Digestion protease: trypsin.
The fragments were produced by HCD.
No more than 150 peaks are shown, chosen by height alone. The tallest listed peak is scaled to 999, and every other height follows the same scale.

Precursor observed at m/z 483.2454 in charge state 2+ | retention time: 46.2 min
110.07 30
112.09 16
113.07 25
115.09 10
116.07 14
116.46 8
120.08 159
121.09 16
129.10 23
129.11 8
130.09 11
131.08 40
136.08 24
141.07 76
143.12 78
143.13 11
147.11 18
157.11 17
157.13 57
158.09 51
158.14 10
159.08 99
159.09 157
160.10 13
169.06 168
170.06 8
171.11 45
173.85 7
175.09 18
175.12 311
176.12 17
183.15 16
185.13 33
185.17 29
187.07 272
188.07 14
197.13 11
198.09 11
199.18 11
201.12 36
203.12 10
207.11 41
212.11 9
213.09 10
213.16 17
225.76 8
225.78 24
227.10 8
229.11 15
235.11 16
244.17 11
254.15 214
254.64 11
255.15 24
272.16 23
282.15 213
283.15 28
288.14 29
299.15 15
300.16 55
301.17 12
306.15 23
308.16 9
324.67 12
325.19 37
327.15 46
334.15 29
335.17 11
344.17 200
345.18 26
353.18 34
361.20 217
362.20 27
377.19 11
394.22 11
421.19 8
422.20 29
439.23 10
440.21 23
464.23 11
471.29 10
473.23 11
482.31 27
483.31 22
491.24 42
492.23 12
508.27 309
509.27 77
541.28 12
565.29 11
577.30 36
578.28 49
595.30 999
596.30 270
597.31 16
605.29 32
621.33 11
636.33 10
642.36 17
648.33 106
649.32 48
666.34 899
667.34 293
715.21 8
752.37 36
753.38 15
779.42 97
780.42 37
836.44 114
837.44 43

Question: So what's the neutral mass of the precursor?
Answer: It comes to 964.476 Da, via (m/z − 1.00728) × 2.

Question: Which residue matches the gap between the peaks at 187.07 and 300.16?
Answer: Observed 113.09, residue mass 113.08, matched to leucine or isoleucine (L/I).

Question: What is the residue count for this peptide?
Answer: It has 8 residues.

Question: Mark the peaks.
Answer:
y1 +R 175.12
y2 +W 361.20
y4 +YA 595.30
y5 +A 666.34
y6 +L 779.42
y7 +G 836.44
b2 +EG 187.07
b3 +L 300.16
y1-H2O 157.11
y1-NH3 158.09
y2-NH3 344.17
b2-H2O 169.06
b3-H2O 282.15
b4-H2O 353.18
a2 159.08
a3 272.16
int(GL-CO) 143.12
int(LA-CO) 157.13
int(GL) 171.11
int(LA) 185.13
int(AY-CO) 207.11
int(AY) 235.11
int(YAW) 421.19
Imm-R-NH3 112.09
Imm-R 129.11
Imm-Y 136.08
Imm-W 159.09
int(LA-CO)+i 158.14
Imm-W+i 160.10
b2-H2O+i 170.06
y1+i 176.12
b2+i 188.07
b3-H2O+i 283.15
y2-NH3+i 345.18
y2+i 362.20
y4+i 596.30
y4+2i 597.31
y5+i 667.34
y6+i 780.42
y7+i 837.44

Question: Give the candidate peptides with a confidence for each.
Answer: EGLAYAWR
ID confidence: 99%

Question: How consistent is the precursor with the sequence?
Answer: Theory gives m/z 483.2456; the error is then -0.4 ppm.

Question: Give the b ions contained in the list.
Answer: b2 and b3.

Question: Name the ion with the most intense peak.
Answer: m/z 595.30 is labelled y4, which refers to the last 4 residues (YAWR), charge 1+.